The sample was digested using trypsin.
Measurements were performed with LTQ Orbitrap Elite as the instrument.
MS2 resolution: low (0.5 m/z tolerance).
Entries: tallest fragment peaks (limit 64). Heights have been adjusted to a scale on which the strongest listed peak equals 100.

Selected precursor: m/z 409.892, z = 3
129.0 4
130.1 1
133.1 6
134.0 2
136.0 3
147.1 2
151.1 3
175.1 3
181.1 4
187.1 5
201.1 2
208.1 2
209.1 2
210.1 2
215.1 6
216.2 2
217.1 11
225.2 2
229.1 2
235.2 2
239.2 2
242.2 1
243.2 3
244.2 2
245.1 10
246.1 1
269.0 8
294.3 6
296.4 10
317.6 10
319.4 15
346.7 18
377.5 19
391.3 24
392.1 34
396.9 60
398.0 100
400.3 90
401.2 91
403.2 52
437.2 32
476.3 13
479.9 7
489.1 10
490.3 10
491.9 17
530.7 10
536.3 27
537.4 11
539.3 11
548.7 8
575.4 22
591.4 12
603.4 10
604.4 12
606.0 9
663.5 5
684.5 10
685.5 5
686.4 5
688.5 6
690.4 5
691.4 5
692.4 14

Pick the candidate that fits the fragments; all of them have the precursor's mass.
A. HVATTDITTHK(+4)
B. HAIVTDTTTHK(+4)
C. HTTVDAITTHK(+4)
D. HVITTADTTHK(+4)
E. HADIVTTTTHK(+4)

E
b and y ions with a match: 5 for A, 8 for B, 6 for C, 4 for D and 13 for E.

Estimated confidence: highly likely, 95%
Peaks accounted for: 151.1 = y1; 181.1 = a2; 209.1 = b2; 269.0 = b5²⁺; 296.4 = y5²⁺; 319.4 = b6²⁺; 346.7 = y6²⁺; 437.2 = b4; 490.3 = y4; 536.3 = b5; 537.4 = b5 M+1; 539.3 = b10²⁺; 591.4 = y5; 692.4 = y6